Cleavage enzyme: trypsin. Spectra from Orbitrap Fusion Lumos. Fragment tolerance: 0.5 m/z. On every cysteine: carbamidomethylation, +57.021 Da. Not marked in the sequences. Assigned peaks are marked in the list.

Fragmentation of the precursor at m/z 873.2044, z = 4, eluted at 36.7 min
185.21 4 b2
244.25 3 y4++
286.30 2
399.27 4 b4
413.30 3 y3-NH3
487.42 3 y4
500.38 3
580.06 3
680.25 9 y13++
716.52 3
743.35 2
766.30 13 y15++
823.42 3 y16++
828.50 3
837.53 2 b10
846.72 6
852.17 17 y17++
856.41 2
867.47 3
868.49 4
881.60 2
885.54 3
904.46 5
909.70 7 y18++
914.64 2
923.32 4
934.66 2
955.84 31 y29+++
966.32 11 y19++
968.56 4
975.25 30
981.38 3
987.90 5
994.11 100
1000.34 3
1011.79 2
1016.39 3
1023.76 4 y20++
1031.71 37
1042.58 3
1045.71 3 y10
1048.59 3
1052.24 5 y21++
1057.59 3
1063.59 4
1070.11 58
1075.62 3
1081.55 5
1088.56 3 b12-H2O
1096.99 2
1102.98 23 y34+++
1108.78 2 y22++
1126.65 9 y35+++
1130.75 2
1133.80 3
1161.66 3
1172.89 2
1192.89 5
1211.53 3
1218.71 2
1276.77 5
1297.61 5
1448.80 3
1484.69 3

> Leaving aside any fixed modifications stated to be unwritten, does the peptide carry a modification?
No, there is none to report.

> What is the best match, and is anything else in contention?
LAVDLGGPGGLRPAIGDLDGDGDAEIAAVTTDGRVR - confident

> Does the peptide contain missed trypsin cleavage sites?
missed=1; after R34.

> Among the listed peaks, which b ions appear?
b2, b4 and b10.

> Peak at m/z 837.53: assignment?
m/z 837.53 is assigned as b10, that is, the first 10 residues (LAVDLGGPGG), charge 1+.